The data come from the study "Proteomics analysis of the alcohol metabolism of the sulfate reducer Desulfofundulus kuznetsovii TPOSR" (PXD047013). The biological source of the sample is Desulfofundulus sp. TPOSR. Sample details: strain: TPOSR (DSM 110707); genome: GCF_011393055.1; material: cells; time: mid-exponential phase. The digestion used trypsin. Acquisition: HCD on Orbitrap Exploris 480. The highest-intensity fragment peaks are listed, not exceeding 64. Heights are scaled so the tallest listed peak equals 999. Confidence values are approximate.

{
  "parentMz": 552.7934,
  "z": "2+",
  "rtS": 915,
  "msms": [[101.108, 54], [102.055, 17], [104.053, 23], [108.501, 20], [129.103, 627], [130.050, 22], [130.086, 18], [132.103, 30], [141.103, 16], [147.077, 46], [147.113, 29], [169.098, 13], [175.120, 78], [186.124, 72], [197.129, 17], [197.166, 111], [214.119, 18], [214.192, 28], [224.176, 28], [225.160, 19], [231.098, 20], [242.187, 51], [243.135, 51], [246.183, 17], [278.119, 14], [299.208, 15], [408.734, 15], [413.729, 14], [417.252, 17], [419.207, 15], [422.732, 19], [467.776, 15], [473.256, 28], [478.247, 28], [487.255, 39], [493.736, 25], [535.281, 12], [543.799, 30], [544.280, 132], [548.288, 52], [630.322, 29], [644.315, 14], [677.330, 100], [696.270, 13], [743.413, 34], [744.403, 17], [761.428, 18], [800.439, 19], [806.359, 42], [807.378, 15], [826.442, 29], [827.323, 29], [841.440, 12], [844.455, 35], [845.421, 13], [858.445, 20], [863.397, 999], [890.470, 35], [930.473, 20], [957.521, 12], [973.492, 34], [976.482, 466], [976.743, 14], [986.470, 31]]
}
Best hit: KIGEEMLER (99%)
Formula: C46H81N13O16S
Mass error: +7.0 ppm
Share of listed intensity explained: 55%
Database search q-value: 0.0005
Measured neutral mass: 1103.572 Da
Order not shown by the fragments: L7-E8
What each peak is:
101.108 a1
102.055 imm. E
104.053 imm. M
175.120 y1
214.192 a2
224.176 b2-H2O
225.160 b2-NH3
242.187 b2
243.135 internal-LE
299.208 b3
417.252 y3
544.280 prec-NH3^2+
548.288 y4
677.330 y5
863.397 y7
930.473 b8
976.482 y8